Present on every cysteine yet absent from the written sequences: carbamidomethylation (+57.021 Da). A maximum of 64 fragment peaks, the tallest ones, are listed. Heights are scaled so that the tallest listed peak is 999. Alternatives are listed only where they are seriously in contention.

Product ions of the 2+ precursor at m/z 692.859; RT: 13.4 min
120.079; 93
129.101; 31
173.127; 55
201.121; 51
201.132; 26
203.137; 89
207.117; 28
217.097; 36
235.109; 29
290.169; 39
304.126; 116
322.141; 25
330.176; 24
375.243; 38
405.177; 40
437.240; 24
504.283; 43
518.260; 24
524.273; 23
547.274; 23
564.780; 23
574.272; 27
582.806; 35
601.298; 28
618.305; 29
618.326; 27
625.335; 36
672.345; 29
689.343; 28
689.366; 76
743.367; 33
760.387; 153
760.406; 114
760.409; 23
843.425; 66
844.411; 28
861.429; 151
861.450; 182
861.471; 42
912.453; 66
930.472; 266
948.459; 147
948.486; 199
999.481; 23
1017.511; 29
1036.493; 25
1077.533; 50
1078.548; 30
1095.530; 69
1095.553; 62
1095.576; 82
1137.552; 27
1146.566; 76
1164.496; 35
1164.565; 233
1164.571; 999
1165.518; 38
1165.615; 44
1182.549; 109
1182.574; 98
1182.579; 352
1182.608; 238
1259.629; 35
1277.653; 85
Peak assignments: y_2 +IA 203.137, y_3 +S 290.169, y_4 +F 437.240, y_5 +S 524.273, b_3 +KFV 375.243, b_4 +E 504.283, b_5 +N 618.326, b_6 +A 689.366, b_7 +A 760.406, b_8 +T 861.450, b_9 +S 948.486, b_10 +F 1095.553, b_11 +S 1182.579, b_5-NH3 601.298, b_6-NH3 672.345, b_7-NH3 743.367, b_8-H2O 843.425, b_8-NH3 844.411, b_9-H2O 930.472, b_10-H2O 1077.533, b_11-H2O 1164.571, b_12-H2O 1277.653, internal SF-H2O 217.097, internal SF 235.109, internal SFS 322.141, immonium F 120.079
Sequences that fit:
- KFVENAATSFSIA 99%
PTMs: none | Molecular formula: C63H97N15O20 | Calculated monoisotopic mass: 1383.7034 Da | Matched intensity: 56% | Backbone bonds with an ion: 9 of 12

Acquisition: Peptides were generated by digestion with trypsin. Measured on TripleTOF 5600.